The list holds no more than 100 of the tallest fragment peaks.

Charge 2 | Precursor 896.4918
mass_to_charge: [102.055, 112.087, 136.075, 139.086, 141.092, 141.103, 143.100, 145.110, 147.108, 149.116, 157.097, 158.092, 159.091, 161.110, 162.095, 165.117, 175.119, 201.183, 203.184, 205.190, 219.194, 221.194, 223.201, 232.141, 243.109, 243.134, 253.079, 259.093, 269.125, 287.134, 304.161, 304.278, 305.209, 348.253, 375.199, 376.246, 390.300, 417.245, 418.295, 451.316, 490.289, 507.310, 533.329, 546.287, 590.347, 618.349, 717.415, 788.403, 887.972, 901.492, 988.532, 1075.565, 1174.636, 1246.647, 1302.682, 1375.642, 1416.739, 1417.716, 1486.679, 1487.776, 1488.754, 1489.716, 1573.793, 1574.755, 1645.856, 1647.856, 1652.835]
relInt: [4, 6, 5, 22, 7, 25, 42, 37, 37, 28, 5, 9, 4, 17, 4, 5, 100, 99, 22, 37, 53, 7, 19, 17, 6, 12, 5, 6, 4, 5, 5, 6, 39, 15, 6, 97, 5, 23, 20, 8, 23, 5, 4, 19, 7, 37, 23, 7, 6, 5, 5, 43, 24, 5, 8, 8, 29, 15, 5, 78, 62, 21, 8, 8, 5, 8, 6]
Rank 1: (itraq8)-ANQVSSLLEELER
Confidence: high, 99%
Modifications: an iTRAQ 8-plex tag on the N-terminus
Matched intensity: 37%
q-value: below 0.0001
Observed mass: 1790.969 Da
Order not shown by the fragments: L8-E9
Explained peaks:
| m/z | ion |
|---|---|
| 175.119 | y_1 |
| 376.246 | b_1 |
| 1075.565 | y_9 |
| 618.349 | b_3 |
| 1416.739 | y_12 |
| 1174.636 | y_10 |
| 417.245 | y_3 |
| 490.289 | b_2 |
| 717.415 | b_4 |
| 546.287 | y_4 |
| 348.253 | a_1 |
| 158.092 | y_1-NH3 |
| 1302.682 | y_11 |
| 788.403 | y_6 |
| 590.347 | a_3 |
| 887.972 | precursor-NH3²⁺ |
| 112.087 | immonium R-NH3 |
| 988.532 | y_8 |
| 901.492 | y_7 |
| 304.161 | y_2 |
| 287.134 | y_2-NH3 |
| 102.055 | immonium E |

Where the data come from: The sample is from Acanthochromis polyacanthus. Sample conditions: material: whole brain; time: juvenile, 5 weeks old; extract: protein, tryptic peptides, SCX fractionated; mixed channels: control and elevated CO2 (short-term, long-term, inter-generational) for sensitive and tolerant parental phenotypes. Protein cleavage by trypsin. Instrument: Q Exactive HF.